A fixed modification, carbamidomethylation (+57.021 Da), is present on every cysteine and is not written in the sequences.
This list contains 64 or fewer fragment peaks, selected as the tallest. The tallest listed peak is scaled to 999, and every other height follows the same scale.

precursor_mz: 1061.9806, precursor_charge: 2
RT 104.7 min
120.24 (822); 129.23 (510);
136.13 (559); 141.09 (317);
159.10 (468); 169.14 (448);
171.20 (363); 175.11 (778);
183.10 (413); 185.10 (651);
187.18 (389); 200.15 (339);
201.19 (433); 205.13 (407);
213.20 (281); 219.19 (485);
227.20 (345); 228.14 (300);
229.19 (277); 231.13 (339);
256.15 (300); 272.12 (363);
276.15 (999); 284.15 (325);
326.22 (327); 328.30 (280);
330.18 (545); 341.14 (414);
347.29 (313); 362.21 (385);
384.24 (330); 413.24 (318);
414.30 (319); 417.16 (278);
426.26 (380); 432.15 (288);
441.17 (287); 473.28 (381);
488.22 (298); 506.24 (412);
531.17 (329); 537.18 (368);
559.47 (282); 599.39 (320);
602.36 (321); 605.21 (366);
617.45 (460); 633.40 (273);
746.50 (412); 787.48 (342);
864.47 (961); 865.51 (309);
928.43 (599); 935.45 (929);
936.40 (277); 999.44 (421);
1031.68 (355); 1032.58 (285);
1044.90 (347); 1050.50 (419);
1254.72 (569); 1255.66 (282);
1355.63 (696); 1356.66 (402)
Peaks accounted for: 120.24 = imm. F | 175.11 = y1+ | 276.15 = b3+ | 537.18 = y5+ | 605.21 = b6+ | 928.43 = y8+ | 999.44 = y9+
Matches: {"AGFVDDVTGFDAPFFGM(ox)SAR": "fairly high"}
Mods: oxidation on M17; Molecular formula: C96H135N23O30S; Theoretical neutral mass: 2121.9466 Da; Precursor error: +0.0 ppm; Matched intensity: 16%; Backbone bonds with an ion: 6 of 19; Source protein: Polyketide synthase (pks, Q3L885); Protein's organism: Mycolicibacterium smegmatis; Neutral mass: 2121.947 Da

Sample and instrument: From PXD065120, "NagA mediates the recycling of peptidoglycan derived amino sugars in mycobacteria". The material is from Mycolicibacterium smegmatis. The sample: material: whole cells; medium: Middlebrook 7H9; time: mid-exponential phase (OD600 0.8); genotype: nagA deletion mutant. The proteins had been digested by trypsin. The instrument in this experiment was Orbitrap Fusion. Fragments were measured at unit resolution, so match them within 0.5 m/z.